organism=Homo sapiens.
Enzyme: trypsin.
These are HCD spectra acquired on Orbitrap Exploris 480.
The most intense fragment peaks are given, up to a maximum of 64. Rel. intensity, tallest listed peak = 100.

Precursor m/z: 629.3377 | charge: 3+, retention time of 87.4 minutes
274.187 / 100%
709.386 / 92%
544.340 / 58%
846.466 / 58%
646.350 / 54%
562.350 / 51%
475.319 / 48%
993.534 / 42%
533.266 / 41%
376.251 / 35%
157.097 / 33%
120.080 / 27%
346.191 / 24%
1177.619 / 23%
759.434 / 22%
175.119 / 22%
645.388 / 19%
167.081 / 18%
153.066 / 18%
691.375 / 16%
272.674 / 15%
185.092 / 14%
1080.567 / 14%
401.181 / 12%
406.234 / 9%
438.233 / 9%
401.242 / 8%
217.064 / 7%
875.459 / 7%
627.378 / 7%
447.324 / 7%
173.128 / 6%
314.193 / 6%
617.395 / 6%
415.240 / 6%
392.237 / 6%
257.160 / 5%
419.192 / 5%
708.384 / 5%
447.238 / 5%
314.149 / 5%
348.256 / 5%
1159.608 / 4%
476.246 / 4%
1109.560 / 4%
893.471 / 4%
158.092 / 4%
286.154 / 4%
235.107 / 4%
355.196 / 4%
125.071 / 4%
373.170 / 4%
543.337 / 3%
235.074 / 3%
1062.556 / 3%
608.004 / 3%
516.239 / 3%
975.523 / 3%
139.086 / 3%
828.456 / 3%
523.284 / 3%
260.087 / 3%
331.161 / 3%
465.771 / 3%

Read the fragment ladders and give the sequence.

Given a precursor m/z of 629.3377 and a charge of 3+, the neutral mass equals 1884.991 Da.

Start at 19.018 (water plus a proton) and follow the y series from the C-terminus:
y1 175.119: +156.101 = R
y2 274.187: +99.068 = V
y4 476.246: +202.059 = possibly A + M, or D + S
y5 533.266: +57.020 = G
y6 646.350: +113.084 = L/I
y7 759.434: +113.084 = L/I
y8 846.466: +87.032 = S
y9 993.534: +147.068 = F
y10 1080.567: +87.033 = S
y11 1177.619: +97.052 = P
MH+ exceeds the last y ion by 708.38, corresponding to a stretch that the mass alone does not identify

Here is the b series, read from the N-terminus and starting from a proton (1.007):
b1 376.251: +375.244 = A with the terminal +304.21
b2 475.319: +99.068 = V
b3 562.350: +87.031 = S
b4 709.386: +147.036 = M(+15.99)
b6 893.471: +184.085 = possibly P + S

Partial sequence: (tmtpro)-AVSM(ox)PSFSLLG<gap 202.059>VR. Read L as L or I.

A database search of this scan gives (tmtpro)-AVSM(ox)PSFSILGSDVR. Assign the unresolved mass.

- SD: calculated 202.059, observed 202.059
The peptide's calculated mass is 1884.994 Da.

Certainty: almost certain
Ion assignments: 120.080 imm F, 157.097 int PS-CO, 158.092 y1-NH3, 167.081 int PS-H2O, 175.119 y1, 185.092 int PS, 217.064 int SM(ox)-H2O, 235.074 int SM(ox), 235.107 int SF, 257.160 y2-NH3, 260.087 int GSD, 274.187 y2, 348.256 a1, 373.170 int LGSD, 376.251 b1, 419.192 int PSFS, 447.324 a2, 475.319 b2, 476.246 y4, 516.239 y5-NH3, 533.266 y5, 544.340 b3-H2O, 562.350 b3, 608.004 parent-CH4SO³⁺, 645.388 b4-CH4SO, 646.350 y6, 691.375 b4-H2O, 709.386 b4, 759.434 y7, 828.456 y8-H2O, 846.466 y8, 875.459 b6-H2O, 893.471 b6, 975.523 y9-H2O, 993.534 y9, 1062.556 y10-H2O, 1080.567 y10, 1109.560 b8-H2O, 1159.608 y11-H2O, 1177.619 y11